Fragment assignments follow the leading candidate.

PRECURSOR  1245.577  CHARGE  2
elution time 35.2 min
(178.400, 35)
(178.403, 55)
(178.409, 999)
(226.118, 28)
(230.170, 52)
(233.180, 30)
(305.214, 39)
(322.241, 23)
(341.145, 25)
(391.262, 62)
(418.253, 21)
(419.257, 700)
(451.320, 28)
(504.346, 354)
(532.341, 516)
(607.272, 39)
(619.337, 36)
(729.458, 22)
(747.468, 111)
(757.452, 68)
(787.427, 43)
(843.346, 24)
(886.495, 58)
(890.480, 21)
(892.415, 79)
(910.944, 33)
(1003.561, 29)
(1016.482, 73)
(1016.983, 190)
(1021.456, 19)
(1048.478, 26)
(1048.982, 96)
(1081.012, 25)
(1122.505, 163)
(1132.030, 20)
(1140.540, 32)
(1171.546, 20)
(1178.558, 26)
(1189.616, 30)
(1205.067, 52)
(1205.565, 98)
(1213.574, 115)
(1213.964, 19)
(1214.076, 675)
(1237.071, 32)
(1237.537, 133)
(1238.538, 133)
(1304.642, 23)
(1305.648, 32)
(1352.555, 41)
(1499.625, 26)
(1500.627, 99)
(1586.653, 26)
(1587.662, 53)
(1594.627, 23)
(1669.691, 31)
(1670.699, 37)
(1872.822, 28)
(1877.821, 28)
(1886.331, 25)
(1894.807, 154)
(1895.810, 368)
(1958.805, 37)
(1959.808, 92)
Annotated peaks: 607.272 (y5); 892.415 (y7 +RE); 1021.456 (y8 +E); 1122.505 (y9 +T); 1237.537 (y10 +D); 1352.555 (y11 +D); 1499.625 (y12 +F); 1586.653 (y13 +S); 1958.805 (y16 +PQM[Oxidation]); 419.257 (b1 +[TMTpro]-N); 532.341 (b2 +I); 757.452 (b4 +PQ); 1048.478 (b15^2); 1669.691 (y14-CH4SO); 1894.807 (y16-CH4SO); 1189.616 (b8-CH4SO); 1304.642 (b9-CH4SO); 391.262 (a1); 504.346 (a2); 729.458 (a4); 1213.574 (p-CH4SO^2); 341.145 (int PDQ); 305.214 (cleaved tag); 1238.538 (y10 isotope); 1305.648 (b9-CH4SO isotope); 1670.699 (y14-CH4SO isotope)
Sequence: [TMTpro]-NIPQM[Oxidation]SFDDTEREPDQTF
Certainty: confident
Other possibilities: none found
PTMs: a TMTpro tag on the N-terminus and oxidation on M5
Formula: C100[13C]7H161N25[15N]2O39S
Calculated mass: 2489.1341 Da
Matched intensity: 44%
Backbone bonds with an ion: 12 of 17
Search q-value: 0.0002
From protein: PITH domain-containing protein 1 (PITHD1, Q9GZP4)
Organism: Homo sapiens
Precursor neutral mass: 2489.139 Da
Order taken from the database: P3-Q4, R12-E13, P14-D15, Q16-F18

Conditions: Taxonomy: Homo sapiens. Conditions of this sample: strain: HCT116; material: cell lysate; extract: soluble fraction after 48-58 °C heat gradient; multiplexed treatments: water control, O-acetyl-ADP-ribose, ADP-ribose, nicotinamide, NAD, AMP (1 mM each). Digestion: trypsin. Instrument: Orbitrap Fusion Lumos; fragmentation: HCD.